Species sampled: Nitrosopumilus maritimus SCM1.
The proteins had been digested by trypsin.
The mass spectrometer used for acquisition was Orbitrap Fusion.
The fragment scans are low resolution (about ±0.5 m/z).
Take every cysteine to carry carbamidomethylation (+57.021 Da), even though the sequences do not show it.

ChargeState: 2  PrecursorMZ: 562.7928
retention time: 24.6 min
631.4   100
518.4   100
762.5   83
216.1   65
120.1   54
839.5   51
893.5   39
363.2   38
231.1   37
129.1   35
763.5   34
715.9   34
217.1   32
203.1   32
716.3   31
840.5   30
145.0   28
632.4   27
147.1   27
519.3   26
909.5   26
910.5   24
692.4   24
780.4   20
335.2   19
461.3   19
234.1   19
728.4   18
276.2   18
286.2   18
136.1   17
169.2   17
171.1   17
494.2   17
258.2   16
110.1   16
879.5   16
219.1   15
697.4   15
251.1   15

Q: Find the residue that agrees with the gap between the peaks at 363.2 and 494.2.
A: It works out to 131.0, which fits methionine (M) (residue mass 131.0).

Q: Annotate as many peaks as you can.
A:
- y1 +K, 147.1
- y2 +S, 234.1
- y5 +GGI, 461.3
- y6 +G, 518.4
- y7 +I, 631.4
- y8 +M, 762.5
- y9 +F, 909.5
- b2 +SG, 145.0
- b3 +A, 216.1
- b4 +F, 363.2
- b5 +M, 494.2
- y1-H2O, 129.1
- a4, 335.2
- F immonium, 120.1
- y7 isotope, 632.4
- y8 isotope, 763.5

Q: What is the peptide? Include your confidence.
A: SGAFMIGGGISK (99%)

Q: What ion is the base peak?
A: m/z 631.4 corresponds to y7, i.e. the last 7 residues (IGGGISK), charge 1+.